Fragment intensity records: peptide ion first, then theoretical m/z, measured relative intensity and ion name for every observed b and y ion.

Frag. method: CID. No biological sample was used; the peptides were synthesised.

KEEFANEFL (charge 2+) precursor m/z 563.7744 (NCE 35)
258.145 / 29 "b2"
267.632 / 15 "b4++"
279.170 / 485 "y2"
360.172 / 15 "b6++"
387.187 / 118 "b3"
408.213 / 73 "y3"
424.693 / 118 "b7++"
498.227 / 558 "b8++"
522.256 / 206 "y4"
534.256 / 191 "b4"
593.293 / 103 "y5"
605.293 / 338 "b5"
719.336 / 162 "b6"
740.361 / 118 "y6"
848.378 / 999 "b7"
869.404 / 59 "y7"
995.447 / 470 "b8"
998.447 / 44 "y8"

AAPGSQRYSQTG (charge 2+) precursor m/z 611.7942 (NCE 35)
523.754 / 40 "b10++"
540.757 / 999 "y10++"
574.278 / 70 "b11++"
831.411 / 20 "b8"
918.443 / 10 "b9"
1046.501 / 10 "b10"
1080.507 / 10 "y10"

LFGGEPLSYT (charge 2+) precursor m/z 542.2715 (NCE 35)
261.160 / 80 "b2"
283.129 / 120 "y2"
318.181 / 10 "b3"
370.161 / 90 "y3"
375.203 / 20 "b4"
483.245 / 380 "y4"
504.245 / 779 "b5"
580.298 / 999 "y5"
601.298 / 10 "b6"
709.340 / 30 "y6"
714.382 / 260 "b7"
801.414 / 250 "b8"
823.383 / 60 "y8"
964.477 / 410 "b9"

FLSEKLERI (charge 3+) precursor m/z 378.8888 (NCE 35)
261.160 / 100 "b2"
329.716 / 20 "y5++"
437.753 / 999 "y7++"
494.295 / 130 "y8++"

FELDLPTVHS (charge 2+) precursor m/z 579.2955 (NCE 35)
243.109 / 50 "y2"
277.118 / 709 "b2"
342.177 / 20 "y3"
390.202 / 190 "b3"
441.240 / 30 "y8++"
443.225 / 50 "y4"
505.229 / 330 "b4"
505.761 / 50 "y9++"
526.774 / 90 "b9++"
540.278 / 939 "y5"
618.313 / 380 "b5"
653.362 / 290 "y6"
715.366 / 30 "b6"
768.389 / 470 "y7"
881.473 / 999 "y8"
915.482 / 30 "b8"
1010.515 / 20 "y9"

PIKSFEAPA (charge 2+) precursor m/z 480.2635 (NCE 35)
187.108 / 689 "y2"
211.144 / 100 "b2"
258.145 / 120 "y3"
339.239 / 30 "b3"
387.187 / 60 "y4"
426.271 / 20 "b4"
431.737 / 10 "y8++"
435.740 / 440 "b8++"
573.340 / 20 "b5"
621.288 / 10 "y6"
702.382 / 160 "b6"
749.383 / 250 "y7"
773.419 / 999 "b7"
862.467 / 20 "y8"

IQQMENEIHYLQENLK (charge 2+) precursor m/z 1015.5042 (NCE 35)
370.208 / 70 "b3"
374.240 / 120 "y3"
501.249 / 40 "b4"
503.282 / 140 "y4"
522.777 / 30 "y8++"
579.319 / 20 "y9++"
630.292 / 70 "b5"
631.341 / 270 "y5"
700.337 / 40 "b11++"
700.862 / 30 "y11++"
744.334 / 549 "b6"
764.367 / 50 "b12++"
765.383 / 30 "y12++"
828.888 / 50 "b13++"
830.904 / 100 "y13++"
873.377 / 160 "b7"
885.909 / 679 "b14++"
894.933 / 420 "y14++"
907.488 / 729 "y7"
942.451 / 320 "b15++"
958.962 / 110 "y15++"
986.461 / 150 "b8"
1044.547 / 999 "y8"
1123.520 / 470 "b9"
1157.631 / 440 "y9"
1286.583 / 549 "b10"
1399.667 / 440 "b11"
1400.717 / 659 "y11"
1527.726 / 200 "b12"
1529.759 / 280 "y12"
1656.769 / 170 "b13"
1660.800 / 180 "y13"
1770.812 / 70 "b14"
1788.859 / 70 "y14"
1883.896 / 20 "b15"